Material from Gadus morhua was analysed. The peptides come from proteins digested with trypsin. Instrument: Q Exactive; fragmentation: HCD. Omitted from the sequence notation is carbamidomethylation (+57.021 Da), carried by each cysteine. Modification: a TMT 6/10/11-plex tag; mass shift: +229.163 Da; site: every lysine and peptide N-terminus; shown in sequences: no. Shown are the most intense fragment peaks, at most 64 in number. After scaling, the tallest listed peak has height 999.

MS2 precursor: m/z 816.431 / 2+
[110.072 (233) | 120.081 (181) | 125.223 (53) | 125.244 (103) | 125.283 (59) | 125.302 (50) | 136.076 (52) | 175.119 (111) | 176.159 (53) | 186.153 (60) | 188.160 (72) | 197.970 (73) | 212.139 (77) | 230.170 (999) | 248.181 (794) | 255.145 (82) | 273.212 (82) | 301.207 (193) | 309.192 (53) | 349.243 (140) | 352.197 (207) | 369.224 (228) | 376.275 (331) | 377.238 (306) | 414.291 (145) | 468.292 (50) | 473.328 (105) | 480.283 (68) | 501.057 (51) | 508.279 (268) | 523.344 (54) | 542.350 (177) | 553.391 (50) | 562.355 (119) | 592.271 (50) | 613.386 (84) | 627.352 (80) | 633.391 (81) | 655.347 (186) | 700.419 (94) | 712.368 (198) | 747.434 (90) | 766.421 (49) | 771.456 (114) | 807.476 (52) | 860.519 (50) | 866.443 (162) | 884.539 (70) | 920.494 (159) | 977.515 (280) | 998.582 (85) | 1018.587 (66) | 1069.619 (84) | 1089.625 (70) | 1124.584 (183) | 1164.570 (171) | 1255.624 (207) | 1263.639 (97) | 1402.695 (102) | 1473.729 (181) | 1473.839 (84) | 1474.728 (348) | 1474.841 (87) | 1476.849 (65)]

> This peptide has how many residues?
Number of residues: 13.

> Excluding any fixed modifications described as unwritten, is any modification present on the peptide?
None.

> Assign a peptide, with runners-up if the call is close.
1. FMFGPGPSNVPPR: 99%

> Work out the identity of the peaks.
120.081 imm F
175.119 y1+
230.170 cleaved tag
255.145 y2-NH3+
349.243 a1+
352.197 y3-NH3+
369.224 y3+
377.238 b1+
468.292 y4+
480.283 a2+
508.279 b2+
627.352 a3+
655.347 b3+
712.368 b4+
766.421 y7+
866.443 b6+
920.494 y9+
977.515 y10+
1124.584 y11+
1164.570 b9+
1255.624 y12+
1263.639 b10+
Likely co-fragmented peptide: ALQASALNAWK [z=2] - y1+ 376.275, b2+ 414.291, b3+ 542.350, y2+ 562.355, b4+ 613.386, y3+ 633.391, b5+ 700.419, y4+ 747.434, b6+ 771.456, y5+ 860.519, b7+ 884.539, b8+ 998.582, y7+ 1018.587, b9+ 1069.619, y8+ 1089.625